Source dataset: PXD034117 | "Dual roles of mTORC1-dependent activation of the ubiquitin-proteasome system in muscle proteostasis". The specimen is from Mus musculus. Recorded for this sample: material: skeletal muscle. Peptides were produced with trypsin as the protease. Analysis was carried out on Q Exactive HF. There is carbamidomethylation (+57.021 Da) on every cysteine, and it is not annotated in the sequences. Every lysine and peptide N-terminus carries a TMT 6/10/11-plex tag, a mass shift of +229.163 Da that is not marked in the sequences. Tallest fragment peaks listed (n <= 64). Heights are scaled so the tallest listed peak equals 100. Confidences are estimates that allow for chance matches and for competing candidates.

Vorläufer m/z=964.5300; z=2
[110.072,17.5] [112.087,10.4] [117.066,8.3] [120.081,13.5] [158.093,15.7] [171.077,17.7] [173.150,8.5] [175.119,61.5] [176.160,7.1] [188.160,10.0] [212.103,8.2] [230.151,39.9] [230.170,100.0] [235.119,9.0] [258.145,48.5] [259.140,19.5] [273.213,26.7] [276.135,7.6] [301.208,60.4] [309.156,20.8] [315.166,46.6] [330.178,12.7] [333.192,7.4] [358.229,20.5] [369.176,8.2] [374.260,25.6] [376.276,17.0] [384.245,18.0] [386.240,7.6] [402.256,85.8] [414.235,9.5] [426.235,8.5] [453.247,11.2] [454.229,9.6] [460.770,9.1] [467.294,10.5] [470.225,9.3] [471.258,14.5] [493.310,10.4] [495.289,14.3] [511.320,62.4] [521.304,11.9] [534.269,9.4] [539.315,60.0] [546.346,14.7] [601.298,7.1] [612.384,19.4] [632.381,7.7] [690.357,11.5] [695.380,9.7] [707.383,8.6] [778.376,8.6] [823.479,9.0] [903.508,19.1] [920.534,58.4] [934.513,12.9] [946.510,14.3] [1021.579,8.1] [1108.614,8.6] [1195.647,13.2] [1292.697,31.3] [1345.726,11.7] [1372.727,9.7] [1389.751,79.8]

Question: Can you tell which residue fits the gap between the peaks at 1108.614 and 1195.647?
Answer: Measured gap 87.033 versus residue mass 87.032: a match to serine (S).

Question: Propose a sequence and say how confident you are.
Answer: ATHPPSSTPPNPLLNR - good

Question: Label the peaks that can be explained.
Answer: 110.072 immonium H | 112.087 immonium R-17 | 158.093 y1-17 | 175.119 y1 | 212.103 int. PN | 230.170 intact tag | 235.119 int. HP | 273.213 a1 | 301.208 b1 | 309.156 int. PPN | 369.176 int. PPSS | 374.260 a2 | 384.245 b2-18 | 402.256 b2 | 460.770 y8^2 | 470.225 int. PPSST | 511.320 a3 | 521.304 b3-18 | 539.315 b3 | 612.384 y5 | 632.381 int. PPNPLL | 695.380 y13^2 | 823.479 y7 | 903.508 y8-17 | 920.534 y8 | 1021.579 y9 | 1108.614 y10 | 1195.647 y11 | 1292.697 y12 | 1372.727 y13-17 | 1389.751 y13

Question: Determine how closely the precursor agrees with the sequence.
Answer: m/z (calc) = 964.5312; error = -1.2 ppm.

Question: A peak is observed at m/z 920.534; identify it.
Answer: m/z 920.534 is labelled y8, which refers to the last 8 residues (PPNPLLNR), charge 1+.

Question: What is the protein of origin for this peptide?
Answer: Voltage-dependent L-type calcium channel subunit beta-1 (Cacnb1, Q8R3Z5), residues 411 to 426.

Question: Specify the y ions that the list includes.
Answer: y1, y5, y7, y8, y9, y10, y11, y12 and y13.